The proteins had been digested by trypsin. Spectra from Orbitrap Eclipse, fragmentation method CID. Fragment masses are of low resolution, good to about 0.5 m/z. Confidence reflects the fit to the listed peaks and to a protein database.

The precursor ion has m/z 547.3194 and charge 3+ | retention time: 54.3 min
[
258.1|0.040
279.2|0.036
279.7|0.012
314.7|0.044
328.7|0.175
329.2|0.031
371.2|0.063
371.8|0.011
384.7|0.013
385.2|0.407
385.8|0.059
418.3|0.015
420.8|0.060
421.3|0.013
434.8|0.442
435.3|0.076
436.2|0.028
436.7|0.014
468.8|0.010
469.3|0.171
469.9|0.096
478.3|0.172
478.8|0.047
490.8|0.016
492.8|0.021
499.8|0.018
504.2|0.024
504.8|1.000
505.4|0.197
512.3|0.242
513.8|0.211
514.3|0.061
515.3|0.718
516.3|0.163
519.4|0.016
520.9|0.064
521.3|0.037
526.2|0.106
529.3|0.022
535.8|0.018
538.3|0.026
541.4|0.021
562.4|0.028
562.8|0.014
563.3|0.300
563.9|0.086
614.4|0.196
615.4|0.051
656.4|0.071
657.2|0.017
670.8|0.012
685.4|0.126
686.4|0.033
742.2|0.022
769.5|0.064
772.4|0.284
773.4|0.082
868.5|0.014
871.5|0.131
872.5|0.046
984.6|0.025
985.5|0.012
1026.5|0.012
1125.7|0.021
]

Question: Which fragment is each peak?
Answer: 515.3 y5 | 258.1 y5++ | 614.4 y6 | 685.4 y7 | 772.4 y8 | 871.5 y9 | 984.6 y10 | 492.8 y10++ | 279.2 b2++ | 656.4 b3 | 328.7 b3++ | 769.5 b4 | 385.2 b4++ | 868.5 b5 | 434.8 b5++ | 478.3 b6++ | 1026.5 b7 | 513.8 b7++ | 1125.7 b8 | 563.3 b8++ | 469.3 b6-H2O++ | 504.8 b7-H2O++ | 529.3 a2 | 516.3 y5 iso1 | 615.4 y6 iso1 | 657.2 b3 iso1 | 686.4 y7 iso1 | 773.4 y8 iso1 | 872.5 y9 iso1 | 985.5 y10 iso1

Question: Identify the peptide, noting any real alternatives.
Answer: (tmtpro)-HDVIVSAVPATAR (confidence 99%)

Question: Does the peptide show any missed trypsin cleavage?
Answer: None were missed.

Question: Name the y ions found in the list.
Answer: y5, y6, y7, y8, y9 and y10.

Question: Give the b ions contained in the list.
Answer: b2, b3, b4, b5, b6, b7 and b8.

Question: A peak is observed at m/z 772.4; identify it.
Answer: m/z 772.4 is due to y8, that is, the last 8 residues (SAVPATAR), charge 1+.